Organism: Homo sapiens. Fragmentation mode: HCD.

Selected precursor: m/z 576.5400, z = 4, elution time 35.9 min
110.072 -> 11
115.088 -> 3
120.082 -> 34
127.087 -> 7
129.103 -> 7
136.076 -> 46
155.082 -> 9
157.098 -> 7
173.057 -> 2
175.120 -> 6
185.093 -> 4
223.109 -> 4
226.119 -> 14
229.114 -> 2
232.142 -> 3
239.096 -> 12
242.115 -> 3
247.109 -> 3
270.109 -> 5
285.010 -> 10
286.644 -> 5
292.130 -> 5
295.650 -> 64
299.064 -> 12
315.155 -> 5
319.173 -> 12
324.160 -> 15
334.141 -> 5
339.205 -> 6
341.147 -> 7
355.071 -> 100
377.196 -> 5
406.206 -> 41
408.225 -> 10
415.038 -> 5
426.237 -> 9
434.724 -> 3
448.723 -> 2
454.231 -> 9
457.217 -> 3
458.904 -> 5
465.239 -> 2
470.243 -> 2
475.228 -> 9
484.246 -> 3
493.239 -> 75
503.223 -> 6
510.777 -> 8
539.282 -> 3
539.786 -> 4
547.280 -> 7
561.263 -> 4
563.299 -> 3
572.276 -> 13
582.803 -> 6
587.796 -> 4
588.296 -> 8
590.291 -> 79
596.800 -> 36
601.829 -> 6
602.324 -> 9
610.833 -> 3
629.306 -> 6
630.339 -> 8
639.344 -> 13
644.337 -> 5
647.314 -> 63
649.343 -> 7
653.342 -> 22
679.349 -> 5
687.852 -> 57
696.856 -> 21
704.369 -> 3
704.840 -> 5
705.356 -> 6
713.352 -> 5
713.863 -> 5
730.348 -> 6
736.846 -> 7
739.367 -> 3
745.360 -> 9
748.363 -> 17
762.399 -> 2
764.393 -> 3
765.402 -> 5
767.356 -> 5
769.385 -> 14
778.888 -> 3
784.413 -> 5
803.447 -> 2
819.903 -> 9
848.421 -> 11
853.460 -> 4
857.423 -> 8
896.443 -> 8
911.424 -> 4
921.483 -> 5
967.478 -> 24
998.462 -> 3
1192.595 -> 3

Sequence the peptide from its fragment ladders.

Precursor record: m/z 576.5400 | charge 4+ | neutral mass 2302.131 Da.

For the y series, read from the C-terminus and start from water plus a proton (19.018):
y1 175.120: +156.102 = R
y2 232.142: +57.022 = G
y3 319.173: +87.031 = S
y4 406.206: +87.033 = S
y5 493.239: +87.033 = S
y6 590.291: +97.052 = P
y7 647.314: +57.023 = G
y8 748.363: +101.049 = T
y9 911.424: +163.061 = Y
y10 998.462: +87.038 = S
From the final y ion to the full peptide (MH+): 1304.68 = unidentified residues

Here is the b series, read from the N-terminus and starting from a proton (1.007):
b2 173.057: +172.050 = tentatively D + G, order unknown
b3 270.109: +97.052 = P
b4 341.147: +71.038 = A
b5 454.231: +113.084 = L/I
b 896.443: +442.212 = unidentified residues
b 967.478: +71.035 = A
b 1192.595: +225.117 = tentatively P + Q, order unknown

The complement of y 998.462 lies 113.09 from b 1192.595: L/I

Combined: <gap 172.050>PAL<gap 442.212>A<gap 225.117>LSYTGPSSSGR. These steps give only the mass of each gap. Mass does not tell L from I, so L stands for either.

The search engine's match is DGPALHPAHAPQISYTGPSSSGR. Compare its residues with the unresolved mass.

DG accounts for the 172.050 gap (calc. 172.048).
HPAH accounts for the 442.212 gap (calc. 442.208).
PQ accounts for the 225.117 gap (calc. 225.111).
Whole peptide: calculated 2302.109 Da, measured 2302.131.

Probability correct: 99%
Peak annotations: 590.291 (y6+); 493.239 (y5+); 295.650 (y6++); 647.314 (y7+); 687.852 (b14-H2O++); 136.076 (Y immonium); 406.206 (y4+); 596.800 (b12++); 967.478 (b10+); 653.342 (b13++); 696.856 (b14++); 748.363 (y8+); 324.160 (y7++); 226.119 (int. PQ); 769.385 (b15-H2O++); 572.276 (prec-NH3++++); 319.173 (y3+); 110.072 (H immonium); 848.421 (b17-H2O++); 454.231 (b5+); 426.237 (a5+); 475.228 (y5-H2O+); 155.082 (int. GP); 819.903 (b16-H2O++); 857.423 (b17++); 896.443 (b9+); 127.087 (int. GP-CO); 157.098 (int. PS-CO); 341.147 (b4+); 629.306 (y7-H2O+); 175.120 (y1+); 339.205 (int. PQI); 730.348 (y8-H2O+); 315.155 (y7-H2O++); 377.196 (int. PAHA); 644.337 (b13-H2O++); 286.644 (y6-H2O++); 270.109 (b3+); 911.424 (y9+); 587.796 (b12-H2O++); 185.093 (int. PS); 998.462 (y10+); 232.142 (y2+); 242.115 (a3+); 484.246 (b10++); 1192.595 (b12+); 448.723 (b9++); 173.057 (b2+); 465.239 (int. ISYT)